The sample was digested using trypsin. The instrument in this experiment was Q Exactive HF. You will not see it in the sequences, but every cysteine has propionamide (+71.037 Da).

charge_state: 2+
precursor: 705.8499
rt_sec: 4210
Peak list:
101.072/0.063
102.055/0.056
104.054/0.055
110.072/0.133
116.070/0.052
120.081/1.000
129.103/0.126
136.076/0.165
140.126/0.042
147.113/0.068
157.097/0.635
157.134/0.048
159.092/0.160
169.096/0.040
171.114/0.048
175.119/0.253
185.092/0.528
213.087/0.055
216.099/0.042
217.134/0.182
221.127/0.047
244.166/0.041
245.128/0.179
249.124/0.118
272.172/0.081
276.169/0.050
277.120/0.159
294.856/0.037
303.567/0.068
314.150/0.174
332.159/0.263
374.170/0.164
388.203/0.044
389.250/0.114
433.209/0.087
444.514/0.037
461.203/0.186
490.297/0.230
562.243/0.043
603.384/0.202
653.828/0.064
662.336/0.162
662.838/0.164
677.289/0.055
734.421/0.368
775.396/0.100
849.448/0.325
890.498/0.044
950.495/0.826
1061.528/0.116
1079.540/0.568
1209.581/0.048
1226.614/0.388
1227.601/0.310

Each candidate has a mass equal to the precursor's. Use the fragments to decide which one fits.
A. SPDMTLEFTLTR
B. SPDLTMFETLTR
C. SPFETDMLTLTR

It is C, SPFETDMLTLTR. In terms of matched b and y ions, the counts are 7 for A, 7 for B and 15 for C.

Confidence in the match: firm, 99%
Peak identities:
* 102.055 = immonium E
* 104.054 = immonium M
* 120.081 = immonium F
* 157.097 = a2
* 175.119 = y1
* 185.092 = b2
* 217.134 = internal-PF-CO
* 245.128 = internal-PF
* 249.124 = internal-FE-CO
* 276.169 = y2
* 277.120 = internal-FE
* 314.150 = b3-H2O
* 332.159 = b3
* 374.170 = internal-PFE
* 389.250 = y3
* 433.209 = a4
* 461.203 = b4
* 490.297 = y4
* 562.243 = b5
* 603.384 = y5
* 653.828 = y11-NH3(2+)
* 662.336 = y11(2+)
* 662.838 = y11(2+) iso1
* 734.421 = y6
* 849.448 = y7
* 950.495 = y8
* 1061.528 = y9-H2O
* 1079.540 = y9
* 1209.581 = y10-NH3
* 1226.614 = y10